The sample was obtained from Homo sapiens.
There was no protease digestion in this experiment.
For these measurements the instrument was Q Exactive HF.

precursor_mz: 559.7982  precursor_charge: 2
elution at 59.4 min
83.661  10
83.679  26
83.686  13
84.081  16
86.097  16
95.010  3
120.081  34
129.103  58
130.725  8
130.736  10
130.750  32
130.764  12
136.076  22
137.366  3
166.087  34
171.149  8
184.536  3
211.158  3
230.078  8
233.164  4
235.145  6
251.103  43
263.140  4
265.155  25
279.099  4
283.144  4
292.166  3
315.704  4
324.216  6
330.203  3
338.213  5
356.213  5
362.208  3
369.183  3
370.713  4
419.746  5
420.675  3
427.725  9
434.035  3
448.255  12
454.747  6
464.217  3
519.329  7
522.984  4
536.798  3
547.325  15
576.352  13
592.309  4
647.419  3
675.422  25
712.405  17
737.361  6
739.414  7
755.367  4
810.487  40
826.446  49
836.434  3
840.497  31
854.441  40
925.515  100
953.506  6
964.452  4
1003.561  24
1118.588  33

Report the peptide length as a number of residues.
9 amino acid residues.

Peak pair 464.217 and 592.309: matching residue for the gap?
gap=128.092; residue=lysine (K); residue mass=128.095

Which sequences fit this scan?
#1 DYKGKYVVF (prob. 99%)

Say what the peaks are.
166.087 [y1], 265.155 [y2], 712.405 [y6], 840.497 [y7], 1003.561 [y8], 279.099 [b2], 464.217 [b4], 592.309 [b5], 755.367 [b6], 854.441 [b7], 427.725 [b7^2], 953.506 [b8], 737.361 [b6-H2O], 369.183 [b6-H2O^2], 836.434 [b7-H2O], 251.103 [a2], 826.446 [a7], 925.515 [a8], 1118.588 [p], 362.208 [int YVV], 448.255 [int GKYV], 84.081 [K-NH3 immonium], 120.081 [F immonium], 136.076 [Y immonium]

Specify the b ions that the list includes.
b2, b4, b5, b6, b7 and b8.

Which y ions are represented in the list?
y1, y2, y6, y7 and y8.

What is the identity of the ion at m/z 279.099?
That peak, m/z 279.099, is b2: the first 2 residues (DY), charge 1+.

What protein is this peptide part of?
Peroxiredoxin-1 (PRDX1, Q06830), residues 33 to 41.